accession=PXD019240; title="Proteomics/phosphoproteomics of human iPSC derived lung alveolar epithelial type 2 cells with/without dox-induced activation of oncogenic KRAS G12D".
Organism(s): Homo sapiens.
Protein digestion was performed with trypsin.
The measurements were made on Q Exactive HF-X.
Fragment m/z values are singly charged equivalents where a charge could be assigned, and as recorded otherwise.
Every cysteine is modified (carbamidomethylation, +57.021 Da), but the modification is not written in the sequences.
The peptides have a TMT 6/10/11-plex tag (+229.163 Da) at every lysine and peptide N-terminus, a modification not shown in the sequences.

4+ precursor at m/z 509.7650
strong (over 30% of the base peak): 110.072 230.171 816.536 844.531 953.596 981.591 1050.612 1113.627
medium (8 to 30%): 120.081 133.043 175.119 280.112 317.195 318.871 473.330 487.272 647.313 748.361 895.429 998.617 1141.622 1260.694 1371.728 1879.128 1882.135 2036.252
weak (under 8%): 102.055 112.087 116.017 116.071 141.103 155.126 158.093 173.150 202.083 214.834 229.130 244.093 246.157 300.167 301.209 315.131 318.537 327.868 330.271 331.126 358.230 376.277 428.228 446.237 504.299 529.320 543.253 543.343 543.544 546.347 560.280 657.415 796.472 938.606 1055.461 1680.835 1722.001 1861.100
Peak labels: 175.12 = y1 | 246.16 = y2 | 317.20 = y3 | 446.24 = y4 | 560.28 = y5 | 647.31 = y6 | 748.36 = y7 | 895.43 = y8 | 1055.46 = y9 | 301.21 = b1 | 358.23 = b2 | 487.27 = b3 | 844.53 = b4 | 981.59 = b5 | 327.87 = b5+++ | 1141.62 = b6 | 158.09 = y1-NH3 | 229.13 = y2-NH3 | 300.17 = y3-NH3 | 428.23 = y4-H2O | 543.25 = y5-NH3 | 1371.73 = b8-H2O | 816.54 = a4 | 953.60 = a5 | 1113.63 = a6 | 202.08 = internal SN | 244.09 = internal NE | 315.13 = internal NEA | 331.13 = internal SNE | 102.06 = imm. E | 110.07 = imm. H | 112.09 = imm. R-NH3 | 120.08 = imm. F | 133.04 = imm. C(cam) | 230.17 = cleaved tag
Sequence: AGEKHCFTSNEAAR (99%)
Chemical formula: C80[13C]8H140N24[15N]2O27S; Error: -0.1 ppm; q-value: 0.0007; Precursor neutral mass: 2035.031 Da